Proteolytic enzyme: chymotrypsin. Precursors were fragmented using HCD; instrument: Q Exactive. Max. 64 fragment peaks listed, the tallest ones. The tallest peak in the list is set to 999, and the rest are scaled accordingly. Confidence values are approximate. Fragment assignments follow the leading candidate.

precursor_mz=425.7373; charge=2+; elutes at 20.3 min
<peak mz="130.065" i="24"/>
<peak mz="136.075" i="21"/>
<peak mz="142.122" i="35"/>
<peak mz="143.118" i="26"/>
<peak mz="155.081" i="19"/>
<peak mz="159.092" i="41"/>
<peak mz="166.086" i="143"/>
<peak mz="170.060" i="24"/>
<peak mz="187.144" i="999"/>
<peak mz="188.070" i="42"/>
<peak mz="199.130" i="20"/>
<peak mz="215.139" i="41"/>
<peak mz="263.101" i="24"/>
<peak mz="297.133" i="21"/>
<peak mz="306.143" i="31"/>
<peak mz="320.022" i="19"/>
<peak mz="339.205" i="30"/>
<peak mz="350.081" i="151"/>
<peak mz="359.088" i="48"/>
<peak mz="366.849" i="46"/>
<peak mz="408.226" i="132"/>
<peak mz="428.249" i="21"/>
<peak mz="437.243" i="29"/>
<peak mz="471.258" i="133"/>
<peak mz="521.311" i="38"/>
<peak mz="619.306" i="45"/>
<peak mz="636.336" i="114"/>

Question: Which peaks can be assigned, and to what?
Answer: 166.086 y1 +F, 408.226 y3 +KN, 521.311 y4 +L, 636.336 y5 +D, 215.139 b2 +TI, 263.101 y2-NH3, 619.306 y5-NH3, 187.144 a2, 471.258 int(DLKN)

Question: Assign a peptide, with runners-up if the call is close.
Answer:
1. TIDLKNF - 0.98

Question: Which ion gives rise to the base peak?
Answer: The peak at m/z 187.144 belongs to a2, i.e. the first 2 residues (TI), charge 1+, minus CO.